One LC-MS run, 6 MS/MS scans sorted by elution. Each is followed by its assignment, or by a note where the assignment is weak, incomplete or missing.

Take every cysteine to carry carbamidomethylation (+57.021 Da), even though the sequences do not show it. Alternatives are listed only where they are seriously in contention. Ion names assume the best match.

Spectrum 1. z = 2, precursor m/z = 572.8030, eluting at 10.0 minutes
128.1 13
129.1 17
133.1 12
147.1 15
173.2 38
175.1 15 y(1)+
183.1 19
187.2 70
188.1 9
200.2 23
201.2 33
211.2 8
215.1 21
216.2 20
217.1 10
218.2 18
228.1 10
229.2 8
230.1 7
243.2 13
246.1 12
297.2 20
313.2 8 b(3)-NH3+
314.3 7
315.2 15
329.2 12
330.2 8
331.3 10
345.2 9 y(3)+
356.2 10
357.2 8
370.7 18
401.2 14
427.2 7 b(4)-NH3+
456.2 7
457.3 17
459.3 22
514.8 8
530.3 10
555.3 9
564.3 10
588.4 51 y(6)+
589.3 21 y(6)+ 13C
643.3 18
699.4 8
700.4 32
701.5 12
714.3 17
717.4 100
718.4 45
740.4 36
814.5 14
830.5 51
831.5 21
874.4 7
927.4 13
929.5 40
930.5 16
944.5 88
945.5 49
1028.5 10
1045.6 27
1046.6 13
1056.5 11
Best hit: SELNLDAGGLR
Match probability: 0.75
Close rivals: SLENLDAGGLR (confidence 0.15)
The order of two neighbouring residues is in doubt.

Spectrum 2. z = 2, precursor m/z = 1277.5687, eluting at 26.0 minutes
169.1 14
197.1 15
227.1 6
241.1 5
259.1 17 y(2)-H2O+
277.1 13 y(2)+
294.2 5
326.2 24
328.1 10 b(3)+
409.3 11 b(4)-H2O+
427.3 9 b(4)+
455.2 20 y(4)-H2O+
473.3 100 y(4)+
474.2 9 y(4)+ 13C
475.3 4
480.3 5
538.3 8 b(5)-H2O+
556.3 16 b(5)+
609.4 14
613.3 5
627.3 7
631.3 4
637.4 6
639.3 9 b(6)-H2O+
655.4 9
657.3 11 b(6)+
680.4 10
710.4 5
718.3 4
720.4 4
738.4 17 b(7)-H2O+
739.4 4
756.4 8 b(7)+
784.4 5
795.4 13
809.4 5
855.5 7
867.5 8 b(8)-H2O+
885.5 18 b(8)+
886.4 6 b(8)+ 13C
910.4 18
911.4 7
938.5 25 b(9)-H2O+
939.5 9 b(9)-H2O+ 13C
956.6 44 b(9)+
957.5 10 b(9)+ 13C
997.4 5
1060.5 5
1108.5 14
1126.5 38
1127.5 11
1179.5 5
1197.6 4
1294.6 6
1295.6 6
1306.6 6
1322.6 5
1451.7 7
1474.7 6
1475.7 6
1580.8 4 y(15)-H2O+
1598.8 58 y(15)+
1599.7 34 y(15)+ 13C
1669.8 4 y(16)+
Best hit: TPEVETVEAPPVDAEADDSEPVEE
Match probability: 0.90
Modifications: none
Molecular formula: C107H164N24O48
Calculated monoisotopic mass: 2553.1130 Da
Share of listed intensity explained: 59%
Protein match: DNA repair and recombination protein RadA (radA, A9A3M0)
Order not shown by the fragments: T1-E3, P10-E20, P21-V22

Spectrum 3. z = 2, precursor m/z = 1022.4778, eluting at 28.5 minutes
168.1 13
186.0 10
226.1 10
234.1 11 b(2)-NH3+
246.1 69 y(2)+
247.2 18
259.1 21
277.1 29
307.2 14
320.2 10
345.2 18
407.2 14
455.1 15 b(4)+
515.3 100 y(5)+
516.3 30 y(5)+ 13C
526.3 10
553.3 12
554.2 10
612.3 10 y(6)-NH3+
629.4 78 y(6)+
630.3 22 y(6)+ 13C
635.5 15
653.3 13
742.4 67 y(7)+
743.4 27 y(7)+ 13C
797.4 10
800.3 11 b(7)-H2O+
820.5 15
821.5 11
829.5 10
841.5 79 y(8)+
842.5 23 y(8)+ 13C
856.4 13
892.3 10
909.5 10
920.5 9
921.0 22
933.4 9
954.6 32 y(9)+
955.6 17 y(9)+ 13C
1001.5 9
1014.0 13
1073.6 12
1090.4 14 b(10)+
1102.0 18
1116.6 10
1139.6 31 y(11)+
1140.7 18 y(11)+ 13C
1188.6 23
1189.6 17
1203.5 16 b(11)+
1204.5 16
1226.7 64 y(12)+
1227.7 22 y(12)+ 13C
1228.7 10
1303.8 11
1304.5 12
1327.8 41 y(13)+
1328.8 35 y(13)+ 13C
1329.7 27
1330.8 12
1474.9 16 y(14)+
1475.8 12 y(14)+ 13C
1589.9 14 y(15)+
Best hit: YSGM(+15.99)DFTSGQIVLNPGDAR
Match probability: 0.99
Modifications: oxidation on M4
Molecular formula: C87H134N24O31S
Calculated monoisotopic mass: 2042.9368 Da
Share of listed intensity explained: 62%
Protein match: Peptidase (Nmar_0973, A9A3D7)
Order not shown by the fragments: Y1-M4, G9-Q10, P15-D17, A18-R19

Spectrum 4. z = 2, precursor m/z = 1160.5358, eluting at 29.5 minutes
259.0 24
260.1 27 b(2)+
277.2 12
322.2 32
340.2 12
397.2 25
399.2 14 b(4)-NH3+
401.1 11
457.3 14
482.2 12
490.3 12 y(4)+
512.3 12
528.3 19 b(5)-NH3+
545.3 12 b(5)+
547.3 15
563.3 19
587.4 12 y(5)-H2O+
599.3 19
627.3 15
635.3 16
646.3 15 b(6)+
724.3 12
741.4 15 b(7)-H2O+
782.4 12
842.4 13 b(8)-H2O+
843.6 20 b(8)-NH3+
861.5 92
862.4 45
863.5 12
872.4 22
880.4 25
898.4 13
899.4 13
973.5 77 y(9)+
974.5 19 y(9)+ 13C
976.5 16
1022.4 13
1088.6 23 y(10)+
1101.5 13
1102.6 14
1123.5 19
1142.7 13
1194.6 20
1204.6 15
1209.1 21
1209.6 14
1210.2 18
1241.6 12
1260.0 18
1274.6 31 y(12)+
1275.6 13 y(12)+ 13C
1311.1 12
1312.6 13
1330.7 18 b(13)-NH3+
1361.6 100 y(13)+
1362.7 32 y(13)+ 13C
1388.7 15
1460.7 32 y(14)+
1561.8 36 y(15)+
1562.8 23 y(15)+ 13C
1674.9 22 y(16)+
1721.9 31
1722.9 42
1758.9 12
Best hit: MQVGETLTVSADDPAAEDDISR
Match probability: 0.90
Modifications: none
Molecular formula: C94H154N26O40S
Calculated monoisotopic mass: 2319.0536 Da
Share of listed intensity explained: 42%
Protein match: SirA family protein (Nmar_0669, A9A476)
Order not shown by the fragments: M1-Q2, V3-E5, A11-D12, P14-D18, D19-R22

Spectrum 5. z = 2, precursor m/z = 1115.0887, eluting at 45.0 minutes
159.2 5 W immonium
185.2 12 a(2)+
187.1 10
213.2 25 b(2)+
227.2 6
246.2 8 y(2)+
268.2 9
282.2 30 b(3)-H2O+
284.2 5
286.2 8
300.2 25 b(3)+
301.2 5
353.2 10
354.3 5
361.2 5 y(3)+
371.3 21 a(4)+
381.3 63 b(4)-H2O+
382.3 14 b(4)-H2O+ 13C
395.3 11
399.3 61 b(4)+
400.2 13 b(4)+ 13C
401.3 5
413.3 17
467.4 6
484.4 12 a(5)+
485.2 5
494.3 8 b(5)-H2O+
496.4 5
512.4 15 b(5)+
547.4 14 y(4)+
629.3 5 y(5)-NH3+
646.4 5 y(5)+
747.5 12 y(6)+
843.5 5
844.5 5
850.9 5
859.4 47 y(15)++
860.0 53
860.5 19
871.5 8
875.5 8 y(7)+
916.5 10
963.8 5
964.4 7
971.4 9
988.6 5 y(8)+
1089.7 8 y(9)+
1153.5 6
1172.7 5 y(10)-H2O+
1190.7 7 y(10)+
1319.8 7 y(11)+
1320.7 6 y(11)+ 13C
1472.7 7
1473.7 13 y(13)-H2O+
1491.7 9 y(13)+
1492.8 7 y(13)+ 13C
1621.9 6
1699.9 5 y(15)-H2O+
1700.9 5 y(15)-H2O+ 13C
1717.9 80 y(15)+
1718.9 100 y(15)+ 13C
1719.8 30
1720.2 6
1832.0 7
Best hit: IVSVIPEGDETTLQTVWDVK
Match probability: 0.99
Modifications: none
Molecular formula: C100H161N23O34
Calculated monoisotopic mass: 2228.1576 Da
Share of listed intensity explained: 69%
Protein match: Cyclase/dehydrase (Nmar_0596, A9A363)
Order not shown by the fragments: I1-V2, P6-E7, G8-D9, V19-K20

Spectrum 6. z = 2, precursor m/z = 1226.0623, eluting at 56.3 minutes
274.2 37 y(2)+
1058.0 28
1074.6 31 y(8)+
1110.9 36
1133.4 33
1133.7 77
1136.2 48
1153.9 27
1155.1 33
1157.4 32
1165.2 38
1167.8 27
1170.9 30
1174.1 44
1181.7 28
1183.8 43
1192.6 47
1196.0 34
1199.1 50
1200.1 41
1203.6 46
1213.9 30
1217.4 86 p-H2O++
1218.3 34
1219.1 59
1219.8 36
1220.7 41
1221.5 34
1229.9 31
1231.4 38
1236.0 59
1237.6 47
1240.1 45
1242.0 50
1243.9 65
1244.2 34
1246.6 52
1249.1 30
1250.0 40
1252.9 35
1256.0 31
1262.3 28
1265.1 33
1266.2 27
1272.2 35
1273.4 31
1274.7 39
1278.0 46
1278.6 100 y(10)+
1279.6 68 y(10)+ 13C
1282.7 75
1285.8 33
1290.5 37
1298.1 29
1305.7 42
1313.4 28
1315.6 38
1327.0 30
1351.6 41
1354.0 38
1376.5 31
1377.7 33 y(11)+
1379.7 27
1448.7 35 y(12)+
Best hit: ETVVDEDNTAVGFNFFNYDVR
Match probability: 0.90
Modifications: none
Molecular formula: C109H155N27O38
Calculated monoisotopic mass: 2450.1026 Da
Share of listed intensity explained: 15%
Protein match: Uncharacterized protein (Nmar_1547, A9A4Y9)
Order not shown by the fragments: E1-T9, G12-F13, N14-D19, V20-R21

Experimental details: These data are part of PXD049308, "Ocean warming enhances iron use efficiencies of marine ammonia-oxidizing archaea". Source species: Nitrosopumilus maritimus SCM1. Sample details: strain: SCM1; material: whole cells; medium: trace metal clean medium with 1 mM ammonia. The digesting enzyme was trypsin. Recorded on Orbitrap Fusion. The fragment scans are low resolution (about ±0.5 m/z).